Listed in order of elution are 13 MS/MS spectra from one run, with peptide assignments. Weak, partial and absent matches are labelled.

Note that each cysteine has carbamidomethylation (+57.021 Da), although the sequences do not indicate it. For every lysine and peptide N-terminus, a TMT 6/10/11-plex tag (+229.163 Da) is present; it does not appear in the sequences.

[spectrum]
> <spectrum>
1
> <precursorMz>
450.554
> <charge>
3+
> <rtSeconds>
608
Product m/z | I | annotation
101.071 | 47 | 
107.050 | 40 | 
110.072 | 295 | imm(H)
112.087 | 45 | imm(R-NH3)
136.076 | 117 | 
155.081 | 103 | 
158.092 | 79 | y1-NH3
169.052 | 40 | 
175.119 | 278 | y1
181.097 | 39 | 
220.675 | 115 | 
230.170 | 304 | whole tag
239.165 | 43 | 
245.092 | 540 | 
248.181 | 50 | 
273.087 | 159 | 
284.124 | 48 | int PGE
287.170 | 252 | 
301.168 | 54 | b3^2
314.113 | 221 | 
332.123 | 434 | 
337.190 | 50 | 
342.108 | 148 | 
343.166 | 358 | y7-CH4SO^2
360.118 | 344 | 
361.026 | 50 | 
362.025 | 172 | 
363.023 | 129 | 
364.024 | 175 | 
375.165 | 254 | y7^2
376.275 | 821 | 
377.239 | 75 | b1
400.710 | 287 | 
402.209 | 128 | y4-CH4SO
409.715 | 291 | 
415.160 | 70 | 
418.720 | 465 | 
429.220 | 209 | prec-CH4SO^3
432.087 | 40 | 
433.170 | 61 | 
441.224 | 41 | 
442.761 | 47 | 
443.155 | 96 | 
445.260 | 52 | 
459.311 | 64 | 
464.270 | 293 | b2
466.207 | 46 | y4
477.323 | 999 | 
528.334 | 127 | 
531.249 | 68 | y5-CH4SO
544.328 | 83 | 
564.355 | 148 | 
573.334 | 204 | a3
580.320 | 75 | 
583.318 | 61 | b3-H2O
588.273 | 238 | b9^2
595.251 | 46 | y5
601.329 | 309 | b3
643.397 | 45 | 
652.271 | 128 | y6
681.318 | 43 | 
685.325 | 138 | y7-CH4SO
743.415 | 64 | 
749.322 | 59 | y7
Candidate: FSHPGESGM(+15.99)R (99%)

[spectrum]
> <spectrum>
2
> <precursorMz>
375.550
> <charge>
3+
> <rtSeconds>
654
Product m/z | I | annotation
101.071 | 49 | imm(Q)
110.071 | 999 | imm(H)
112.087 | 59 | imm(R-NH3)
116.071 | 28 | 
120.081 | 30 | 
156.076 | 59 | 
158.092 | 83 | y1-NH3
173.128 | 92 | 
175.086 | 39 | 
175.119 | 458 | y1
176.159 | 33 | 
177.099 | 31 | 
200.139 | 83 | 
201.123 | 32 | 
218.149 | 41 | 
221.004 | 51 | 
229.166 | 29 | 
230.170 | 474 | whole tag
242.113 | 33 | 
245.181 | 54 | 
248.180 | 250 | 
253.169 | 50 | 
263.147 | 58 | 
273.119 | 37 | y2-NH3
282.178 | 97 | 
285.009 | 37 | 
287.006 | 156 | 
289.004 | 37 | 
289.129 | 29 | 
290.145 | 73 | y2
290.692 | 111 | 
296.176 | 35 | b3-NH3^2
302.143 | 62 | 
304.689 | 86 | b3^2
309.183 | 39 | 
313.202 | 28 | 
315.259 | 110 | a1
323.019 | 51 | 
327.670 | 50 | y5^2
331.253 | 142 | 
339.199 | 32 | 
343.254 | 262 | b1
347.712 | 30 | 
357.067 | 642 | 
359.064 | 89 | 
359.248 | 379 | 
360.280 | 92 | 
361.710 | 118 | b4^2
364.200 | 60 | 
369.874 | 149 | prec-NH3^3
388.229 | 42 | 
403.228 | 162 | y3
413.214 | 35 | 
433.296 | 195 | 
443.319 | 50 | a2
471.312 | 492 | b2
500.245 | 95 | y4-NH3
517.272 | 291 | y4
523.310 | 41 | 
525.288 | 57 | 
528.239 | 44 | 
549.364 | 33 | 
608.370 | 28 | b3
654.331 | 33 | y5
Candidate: IQHNLDR (99%)

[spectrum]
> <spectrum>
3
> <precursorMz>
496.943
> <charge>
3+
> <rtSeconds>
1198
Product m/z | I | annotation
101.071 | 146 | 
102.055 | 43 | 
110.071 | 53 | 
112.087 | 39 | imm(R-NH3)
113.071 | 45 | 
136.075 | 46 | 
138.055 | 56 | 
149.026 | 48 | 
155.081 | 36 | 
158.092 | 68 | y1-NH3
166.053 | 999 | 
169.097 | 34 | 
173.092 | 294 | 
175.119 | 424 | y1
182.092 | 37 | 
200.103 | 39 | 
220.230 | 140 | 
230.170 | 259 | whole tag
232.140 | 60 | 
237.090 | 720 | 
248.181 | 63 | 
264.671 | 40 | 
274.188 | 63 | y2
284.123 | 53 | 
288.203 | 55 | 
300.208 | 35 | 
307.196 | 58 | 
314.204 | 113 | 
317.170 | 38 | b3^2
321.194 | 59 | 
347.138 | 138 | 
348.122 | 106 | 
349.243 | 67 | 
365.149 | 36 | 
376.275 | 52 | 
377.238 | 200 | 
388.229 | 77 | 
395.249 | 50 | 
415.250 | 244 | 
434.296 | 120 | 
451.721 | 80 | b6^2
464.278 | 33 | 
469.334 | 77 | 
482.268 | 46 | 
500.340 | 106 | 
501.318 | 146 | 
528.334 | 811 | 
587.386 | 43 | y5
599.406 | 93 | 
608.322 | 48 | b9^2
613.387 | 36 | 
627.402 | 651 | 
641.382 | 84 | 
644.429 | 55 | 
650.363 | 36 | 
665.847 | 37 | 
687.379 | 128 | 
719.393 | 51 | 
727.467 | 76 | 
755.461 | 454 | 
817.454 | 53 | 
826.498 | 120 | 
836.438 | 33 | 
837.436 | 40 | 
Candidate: SCRPGDVLTVR (35%)

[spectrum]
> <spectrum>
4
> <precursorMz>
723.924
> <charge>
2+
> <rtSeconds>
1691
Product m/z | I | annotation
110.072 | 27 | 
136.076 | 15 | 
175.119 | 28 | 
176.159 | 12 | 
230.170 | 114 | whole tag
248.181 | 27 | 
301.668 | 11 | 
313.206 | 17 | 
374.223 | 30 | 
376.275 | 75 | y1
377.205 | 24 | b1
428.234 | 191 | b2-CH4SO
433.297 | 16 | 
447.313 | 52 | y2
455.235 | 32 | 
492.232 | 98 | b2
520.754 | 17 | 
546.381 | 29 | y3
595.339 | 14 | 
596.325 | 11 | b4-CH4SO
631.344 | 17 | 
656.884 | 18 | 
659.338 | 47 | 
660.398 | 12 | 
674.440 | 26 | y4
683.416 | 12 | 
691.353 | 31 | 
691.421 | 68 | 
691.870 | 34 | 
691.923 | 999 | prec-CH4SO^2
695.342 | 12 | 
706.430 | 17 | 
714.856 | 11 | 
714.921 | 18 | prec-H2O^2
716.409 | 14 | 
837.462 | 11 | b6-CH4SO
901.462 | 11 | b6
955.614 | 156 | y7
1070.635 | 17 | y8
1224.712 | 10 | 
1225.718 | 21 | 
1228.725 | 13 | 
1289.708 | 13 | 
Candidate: M(+15.99)DPALQVAK (99%)

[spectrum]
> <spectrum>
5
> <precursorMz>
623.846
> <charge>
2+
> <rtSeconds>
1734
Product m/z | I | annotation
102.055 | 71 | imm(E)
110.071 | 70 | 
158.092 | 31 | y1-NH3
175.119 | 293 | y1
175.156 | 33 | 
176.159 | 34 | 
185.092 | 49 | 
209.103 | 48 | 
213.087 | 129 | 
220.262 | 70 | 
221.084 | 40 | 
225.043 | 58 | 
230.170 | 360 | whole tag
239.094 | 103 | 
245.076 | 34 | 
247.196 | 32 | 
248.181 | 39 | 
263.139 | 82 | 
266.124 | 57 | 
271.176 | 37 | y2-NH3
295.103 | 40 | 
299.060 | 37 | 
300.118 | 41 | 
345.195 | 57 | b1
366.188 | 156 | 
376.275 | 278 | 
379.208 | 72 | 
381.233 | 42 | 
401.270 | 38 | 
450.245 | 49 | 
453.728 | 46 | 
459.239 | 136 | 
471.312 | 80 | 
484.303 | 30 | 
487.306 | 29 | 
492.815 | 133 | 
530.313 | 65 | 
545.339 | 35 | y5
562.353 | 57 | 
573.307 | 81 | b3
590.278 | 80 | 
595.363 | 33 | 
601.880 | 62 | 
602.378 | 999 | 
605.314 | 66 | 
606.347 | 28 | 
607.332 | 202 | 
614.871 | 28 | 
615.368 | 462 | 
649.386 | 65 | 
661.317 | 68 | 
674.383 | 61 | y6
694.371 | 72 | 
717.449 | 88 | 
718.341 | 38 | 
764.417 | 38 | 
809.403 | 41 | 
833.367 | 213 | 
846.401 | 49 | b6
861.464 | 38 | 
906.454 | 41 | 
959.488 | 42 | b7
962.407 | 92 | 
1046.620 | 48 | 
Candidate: N(+0.98)LDESGIIR (85%)

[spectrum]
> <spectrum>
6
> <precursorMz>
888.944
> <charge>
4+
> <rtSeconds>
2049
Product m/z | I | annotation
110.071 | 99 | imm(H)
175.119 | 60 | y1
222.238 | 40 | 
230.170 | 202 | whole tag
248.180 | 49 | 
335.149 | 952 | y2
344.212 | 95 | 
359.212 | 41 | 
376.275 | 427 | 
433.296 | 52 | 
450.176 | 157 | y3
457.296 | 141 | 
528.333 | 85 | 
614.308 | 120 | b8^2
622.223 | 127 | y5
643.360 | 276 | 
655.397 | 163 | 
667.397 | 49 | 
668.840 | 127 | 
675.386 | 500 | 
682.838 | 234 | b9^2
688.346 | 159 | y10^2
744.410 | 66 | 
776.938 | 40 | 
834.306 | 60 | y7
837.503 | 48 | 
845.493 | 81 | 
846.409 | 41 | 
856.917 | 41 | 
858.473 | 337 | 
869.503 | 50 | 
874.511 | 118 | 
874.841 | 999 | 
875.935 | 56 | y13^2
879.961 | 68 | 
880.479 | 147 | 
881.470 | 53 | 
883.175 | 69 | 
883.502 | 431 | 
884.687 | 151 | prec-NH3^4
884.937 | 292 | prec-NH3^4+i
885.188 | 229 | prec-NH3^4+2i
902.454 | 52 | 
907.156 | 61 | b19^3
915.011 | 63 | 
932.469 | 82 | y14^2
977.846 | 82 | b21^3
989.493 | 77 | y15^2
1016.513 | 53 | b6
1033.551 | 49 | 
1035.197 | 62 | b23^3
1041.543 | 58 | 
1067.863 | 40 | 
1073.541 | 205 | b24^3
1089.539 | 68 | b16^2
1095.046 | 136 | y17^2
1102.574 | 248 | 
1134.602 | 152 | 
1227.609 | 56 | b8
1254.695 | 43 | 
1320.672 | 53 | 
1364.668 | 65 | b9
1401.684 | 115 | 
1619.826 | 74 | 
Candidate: RLCENNPNHPNNIFIDAIKPDGDN(+0.98)CR (99%)

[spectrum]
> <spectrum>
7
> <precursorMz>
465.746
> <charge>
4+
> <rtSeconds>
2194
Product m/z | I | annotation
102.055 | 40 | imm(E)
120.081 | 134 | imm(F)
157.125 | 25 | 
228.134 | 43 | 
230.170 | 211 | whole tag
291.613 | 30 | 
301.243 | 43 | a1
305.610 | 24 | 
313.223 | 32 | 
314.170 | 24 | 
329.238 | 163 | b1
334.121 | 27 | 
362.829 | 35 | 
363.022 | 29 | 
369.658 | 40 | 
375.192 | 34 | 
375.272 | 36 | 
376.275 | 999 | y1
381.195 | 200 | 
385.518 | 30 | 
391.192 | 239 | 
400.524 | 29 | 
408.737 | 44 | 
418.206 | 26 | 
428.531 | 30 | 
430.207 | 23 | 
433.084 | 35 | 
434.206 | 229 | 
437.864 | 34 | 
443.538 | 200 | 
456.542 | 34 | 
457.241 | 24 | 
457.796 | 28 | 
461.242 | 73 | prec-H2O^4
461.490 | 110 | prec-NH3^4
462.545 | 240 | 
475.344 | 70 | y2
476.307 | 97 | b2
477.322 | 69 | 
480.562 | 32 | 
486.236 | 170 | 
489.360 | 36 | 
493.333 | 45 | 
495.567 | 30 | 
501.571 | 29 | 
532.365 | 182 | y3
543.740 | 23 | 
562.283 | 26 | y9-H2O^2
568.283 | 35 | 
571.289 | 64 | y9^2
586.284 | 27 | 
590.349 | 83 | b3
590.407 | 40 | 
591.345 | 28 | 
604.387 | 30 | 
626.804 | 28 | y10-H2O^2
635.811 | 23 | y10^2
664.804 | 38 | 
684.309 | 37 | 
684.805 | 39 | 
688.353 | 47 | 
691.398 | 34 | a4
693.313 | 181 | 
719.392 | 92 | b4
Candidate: VFNESNAGLEGVK and a calcium ion in place of two protons (+37.947 Da), position not fixed by the fragments (90%)

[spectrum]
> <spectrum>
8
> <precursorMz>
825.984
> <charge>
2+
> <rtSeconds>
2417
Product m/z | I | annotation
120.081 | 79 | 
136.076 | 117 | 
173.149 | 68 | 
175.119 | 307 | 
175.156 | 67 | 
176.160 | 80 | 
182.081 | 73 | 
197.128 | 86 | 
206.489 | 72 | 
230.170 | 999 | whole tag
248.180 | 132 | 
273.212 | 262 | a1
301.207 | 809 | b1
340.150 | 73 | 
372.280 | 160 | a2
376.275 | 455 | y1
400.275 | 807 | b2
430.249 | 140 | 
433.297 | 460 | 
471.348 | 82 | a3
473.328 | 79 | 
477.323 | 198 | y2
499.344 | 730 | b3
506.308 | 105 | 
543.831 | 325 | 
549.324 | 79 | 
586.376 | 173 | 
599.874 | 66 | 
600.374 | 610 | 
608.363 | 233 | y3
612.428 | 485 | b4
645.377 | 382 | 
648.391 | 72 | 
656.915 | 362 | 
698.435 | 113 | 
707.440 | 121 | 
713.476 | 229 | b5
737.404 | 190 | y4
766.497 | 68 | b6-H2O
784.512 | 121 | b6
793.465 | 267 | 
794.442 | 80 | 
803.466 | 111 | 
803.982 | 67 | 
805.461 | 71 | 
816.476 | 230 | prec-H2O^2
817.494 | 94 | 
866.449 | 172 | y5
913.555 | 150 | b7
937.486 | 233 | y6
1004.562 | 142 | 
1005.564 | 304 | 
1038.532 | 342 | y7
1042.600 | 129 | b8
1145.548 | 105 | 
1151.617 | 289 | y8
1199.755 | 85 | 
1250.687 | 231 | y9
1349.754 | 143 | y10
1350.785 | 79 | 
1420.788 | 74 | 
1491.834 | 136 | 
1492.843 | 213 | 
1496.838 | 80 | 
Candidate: AVVLTAEEMTK selected as M+1 (99%)

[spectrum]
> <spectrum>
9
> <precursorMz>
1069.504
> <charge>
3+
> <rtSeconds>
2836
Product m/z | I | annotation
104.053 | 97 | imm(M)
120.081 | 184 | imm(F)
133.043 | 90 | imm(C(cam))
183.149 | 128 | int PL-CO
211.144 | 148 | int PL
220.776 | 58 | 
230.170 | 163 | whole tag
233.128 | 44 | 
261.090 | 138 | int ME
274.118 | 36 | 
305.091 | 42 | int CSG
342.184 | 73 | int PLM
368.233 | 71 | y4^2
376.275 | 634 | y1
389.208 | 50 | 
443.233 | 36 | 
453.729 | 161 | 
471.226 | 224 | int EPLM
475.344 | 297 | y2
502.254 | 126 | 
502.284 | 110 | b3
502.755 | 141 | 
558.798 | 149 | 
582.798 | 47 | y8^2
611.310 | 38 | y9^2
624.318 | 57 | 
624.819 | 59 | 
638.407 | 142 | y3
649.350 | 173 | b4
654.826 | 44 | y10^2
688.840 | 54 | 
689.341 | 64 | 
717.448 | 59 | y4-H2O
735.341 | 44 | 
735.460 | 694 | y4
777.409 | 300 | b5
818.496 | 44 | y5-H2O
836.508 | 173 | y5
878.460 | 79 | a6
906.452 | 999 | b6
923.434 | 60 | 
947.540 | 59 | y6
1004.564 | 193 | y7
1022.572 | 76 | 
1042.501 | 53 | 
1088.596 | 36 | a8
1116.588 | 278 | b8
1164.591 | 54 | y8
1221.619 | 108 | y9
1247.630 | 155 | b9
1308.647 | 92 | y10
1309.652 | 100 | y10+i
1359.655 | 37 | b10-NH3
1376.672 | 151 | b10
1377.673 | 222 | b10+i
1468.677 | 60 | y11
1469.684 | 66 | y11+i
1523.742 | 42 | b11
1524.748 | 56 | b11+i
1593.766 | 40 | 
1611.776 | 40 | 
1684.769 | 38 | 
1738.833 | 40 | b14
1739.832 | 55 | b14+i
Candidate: GSQFQEPLMEFSGACSGCGE(-18.01)TPYVK (80%) / GSQFQEPLMEFSGACSGCGET(-18.01)PYVK (10%)

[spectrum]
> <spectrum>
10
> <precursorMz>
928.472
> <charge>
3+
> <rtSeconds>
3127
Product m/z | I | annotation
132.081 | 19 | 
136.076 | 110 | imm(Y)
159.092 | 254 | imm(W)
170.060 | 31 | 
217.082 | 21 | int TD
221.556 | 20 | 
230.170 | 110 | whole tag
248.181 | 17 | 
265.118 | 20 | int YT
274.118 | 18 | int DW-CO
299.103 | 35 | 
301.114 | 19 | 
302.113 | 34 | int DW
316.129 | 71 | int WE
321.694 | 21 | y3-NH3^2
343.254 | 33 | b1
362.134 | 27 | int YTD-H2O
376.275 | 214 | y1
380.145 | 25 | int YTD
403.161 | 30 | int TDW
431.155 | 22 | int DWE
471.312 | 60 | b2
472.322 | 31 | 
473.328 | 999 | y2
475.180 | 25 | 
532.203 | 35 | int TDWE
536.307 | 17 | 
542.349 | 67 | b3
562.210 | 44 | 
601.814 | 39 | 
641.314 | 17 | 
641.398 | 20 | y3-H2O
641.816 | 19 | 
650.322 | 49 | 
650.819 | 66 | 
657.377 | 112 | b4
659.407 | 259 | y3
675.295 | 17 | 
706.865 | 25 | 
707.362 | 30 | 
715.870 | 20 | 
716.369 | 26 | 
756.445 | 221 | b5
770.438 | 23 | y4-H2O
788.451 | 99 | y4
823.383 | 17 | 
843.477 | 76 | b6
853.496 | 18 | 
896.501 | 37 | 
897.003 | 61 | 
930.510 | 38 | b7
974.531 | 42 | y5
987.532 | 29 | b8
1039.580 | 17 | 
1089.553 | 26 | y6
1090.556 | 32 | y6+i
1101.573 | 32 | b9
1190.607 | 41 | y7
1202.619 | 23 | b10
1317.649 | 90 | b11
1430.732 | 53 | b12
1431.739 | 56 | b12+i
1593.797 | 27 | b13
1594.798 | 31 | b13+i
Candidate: LQAN(+0.98)VSSGNTDLYTDWEWPK (99%)

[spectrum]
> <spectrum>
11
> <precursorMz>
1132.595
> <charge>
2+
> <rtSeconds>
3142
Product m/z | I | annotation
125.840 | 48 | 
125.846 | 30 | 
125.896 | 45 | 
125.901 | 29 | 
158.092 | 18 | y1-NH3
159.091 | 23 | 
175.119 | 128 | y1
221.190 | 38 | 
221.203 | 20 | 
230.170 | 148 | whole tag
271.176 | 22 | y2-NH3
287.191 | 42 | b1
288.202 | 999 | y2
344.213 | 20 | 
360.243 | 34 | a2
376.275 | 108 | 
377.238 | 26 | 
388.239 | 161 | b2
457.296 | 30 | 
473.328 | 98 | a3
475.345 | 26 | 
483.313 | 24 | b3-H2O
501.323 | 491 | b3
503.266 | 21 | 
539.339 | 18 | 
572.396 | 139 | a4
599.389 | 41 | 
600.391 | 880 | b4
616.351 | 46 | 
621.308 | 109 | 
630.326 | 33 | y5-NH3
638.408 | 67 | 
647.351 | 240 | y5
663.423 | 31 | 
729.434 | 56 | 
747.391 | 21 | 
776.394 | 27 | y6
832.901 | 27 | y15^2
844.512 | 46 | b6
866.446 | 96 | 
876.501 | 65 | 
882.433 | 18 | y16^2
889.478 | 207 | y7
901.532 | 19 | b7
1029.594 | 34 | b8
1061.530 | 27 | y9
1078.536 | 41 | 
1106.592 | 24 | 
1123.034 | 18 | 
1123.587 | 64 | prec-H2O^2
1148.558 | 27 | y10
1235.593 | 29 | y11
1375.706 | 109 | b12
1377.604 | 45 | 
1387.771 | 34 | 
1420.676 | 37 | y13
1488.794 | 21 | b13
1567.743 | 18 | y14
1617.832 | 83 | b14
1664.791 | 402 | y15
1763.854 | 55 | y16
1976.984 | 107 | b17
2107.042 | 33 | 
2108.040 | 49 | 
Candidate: GTIVPFGQSSGDIEPFDLR (99%)

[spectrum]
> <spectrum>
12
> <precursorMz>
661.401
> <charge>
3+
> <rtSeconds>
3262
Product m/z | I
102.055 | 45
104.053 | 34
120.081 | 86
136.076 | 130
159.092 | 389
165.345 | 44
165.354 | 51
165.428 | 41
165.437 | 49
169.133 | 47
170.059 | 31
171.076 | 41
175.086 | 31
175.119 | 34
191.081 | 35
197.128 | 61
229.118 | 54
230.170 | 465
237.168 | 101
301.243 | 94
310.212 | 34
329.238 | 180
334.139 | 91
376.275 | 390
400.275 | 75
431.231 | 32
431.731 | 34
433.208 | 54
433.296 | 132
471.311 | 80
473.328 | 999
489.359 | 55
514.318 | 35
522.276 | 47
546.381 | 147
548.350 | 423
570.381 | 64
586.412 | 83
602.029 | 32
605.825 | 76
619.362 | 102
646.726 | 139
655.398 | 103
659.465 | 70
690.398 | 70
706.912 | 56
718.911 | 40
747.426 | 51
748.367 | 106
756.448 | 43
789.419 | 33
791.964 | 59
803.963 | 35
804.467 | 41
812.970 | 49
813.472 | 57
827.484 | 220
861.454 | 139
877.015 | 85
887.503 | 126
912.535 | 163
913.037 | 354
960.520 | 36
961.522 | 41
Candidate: not identified

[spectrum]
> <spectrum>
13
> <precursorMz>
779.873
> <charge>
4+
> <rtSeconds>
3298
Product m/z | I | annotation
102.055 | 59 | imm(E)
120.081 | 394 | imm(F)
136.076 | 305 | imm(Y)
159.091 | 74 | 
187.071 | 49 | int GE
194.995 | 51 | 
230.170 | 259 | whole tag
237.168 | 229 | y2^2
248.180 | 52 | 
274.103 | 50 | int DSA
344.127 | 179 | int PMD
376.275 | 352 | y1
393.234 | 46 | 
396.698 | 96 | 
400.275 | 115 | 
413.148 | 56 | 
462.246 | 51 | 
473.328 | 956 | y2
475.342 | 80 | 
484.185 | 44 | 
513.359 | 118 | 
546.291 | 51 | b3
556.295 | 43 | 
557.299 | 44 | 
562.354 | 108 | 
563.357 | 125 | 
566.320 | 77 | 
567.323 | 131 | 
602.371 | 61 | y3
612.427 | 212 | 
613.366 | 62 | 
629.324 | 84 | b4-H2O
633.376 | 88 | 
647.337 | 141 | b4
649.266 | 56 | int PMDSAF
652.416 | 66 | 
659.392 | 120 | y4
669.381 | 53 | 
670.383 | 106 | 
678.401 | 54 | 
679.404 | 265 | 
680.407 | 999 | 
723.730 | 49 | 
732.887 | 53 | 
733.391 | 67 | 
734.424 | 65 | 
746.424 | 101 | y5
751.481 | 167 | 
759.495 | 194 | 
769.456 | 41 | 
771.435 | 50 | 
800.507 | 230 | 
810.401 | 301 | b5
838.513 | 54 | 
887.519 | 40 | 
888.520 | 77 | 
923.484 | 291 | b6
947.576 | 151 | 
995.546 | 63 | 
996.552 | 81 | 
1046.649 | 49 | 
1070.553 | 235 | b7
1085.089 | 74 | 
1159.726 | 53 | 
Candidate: NMATYIFPMDSAFYSGTDESGEPK (90%)

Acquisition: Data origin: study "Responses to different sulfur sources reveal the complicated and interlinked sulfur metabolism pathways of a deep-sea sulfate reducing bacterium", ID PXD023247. The sample derives from Oceanidesulfovibrio marinus. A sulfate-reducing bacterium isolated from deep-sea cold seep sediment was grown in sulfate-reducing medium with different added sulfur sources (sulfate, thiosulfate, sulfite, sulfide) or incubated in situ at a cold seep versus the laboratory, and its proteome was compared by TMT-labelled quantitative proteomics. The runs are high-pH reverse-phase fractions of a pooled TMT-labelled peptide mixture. Sample details: run type: fraction series; strain: CS1; material: cells. The proteins were cleaved with trypsin. Fragmentation by HCD; spectra measured on Q Exactive Plus.